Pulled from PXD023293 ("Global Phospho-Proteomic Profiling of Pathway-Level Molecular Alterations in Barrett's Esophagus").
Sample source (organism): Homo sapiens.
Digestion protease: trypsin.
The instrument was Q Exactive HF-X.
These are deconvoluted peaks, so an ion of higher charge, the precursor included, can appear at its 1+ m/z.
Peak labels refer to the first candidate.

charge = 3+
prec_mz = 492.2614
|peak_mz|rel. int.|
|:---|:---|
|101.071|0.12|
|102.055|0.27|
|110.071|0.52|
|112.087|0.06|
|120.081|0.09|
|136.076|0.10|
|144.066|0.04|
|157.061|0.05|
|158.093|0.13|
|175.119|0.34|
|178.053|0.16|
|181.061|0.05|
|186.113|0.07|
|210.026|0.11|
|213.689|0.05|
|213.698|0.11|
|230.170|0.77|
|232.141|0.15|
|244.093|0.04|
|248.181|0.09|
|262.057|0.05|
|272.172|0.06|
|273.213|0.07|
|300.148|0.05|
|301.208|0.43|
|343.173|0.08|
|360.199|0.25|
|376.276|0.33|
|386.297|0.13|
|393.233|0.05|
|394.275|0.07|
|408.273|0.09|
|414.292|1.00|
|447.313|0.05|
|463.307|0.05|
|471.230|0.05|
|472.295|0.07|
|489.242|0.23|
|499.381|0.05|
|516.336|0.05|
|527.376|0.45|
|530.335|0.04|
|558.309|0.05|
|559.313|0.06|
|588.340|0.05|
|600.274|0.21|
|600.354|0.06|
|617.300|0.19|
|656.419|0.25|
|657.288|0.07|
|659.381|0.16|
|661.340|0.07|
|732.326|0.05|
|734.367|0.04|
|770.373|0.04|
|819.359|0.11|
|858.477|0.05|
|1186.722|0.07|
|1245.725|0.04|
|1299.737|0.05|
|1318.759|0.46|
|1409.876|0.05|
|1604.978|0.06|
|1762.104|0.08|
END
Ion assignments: {"175.119": "y1", "232.141": "y2", "360.199": "y3", "489.242": "y4", "617.300": "y5", "732.326": "y6", "819.359": "y7", "301.208": "b1", "414.292": "b2", "527.376": "b3", "656.419": "b4", "858.477": "b6", "158.093": "y1-NH3", "343.173": "y3-NH3", "471.230": "y4-H2O", "600.274": "y5-NH3", "300.148": "y5-H2O²⁺", "273.213": "a1", "386.297": "a2", "499.381": "a3", "244.093": "internal-DQ", "101.071": "imm(Q)", "102.055": "imm(E)", "112.087": "imm(R-NH3)", "230.170": "intact tag"}
ID: [+229.1629]-AIIESDQEQGR [confident]
Chemical formula: C58[13C]4H104N17[15N]O23
Calculated mass: 1473.7626 Da
Precursor mass error: -0.2 ppm
Bonds covered: 10 of 10
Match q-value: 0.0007
Organism: Homo sapiens
Neutral mass: 1473.762 Da
Order not shown by the fragments: none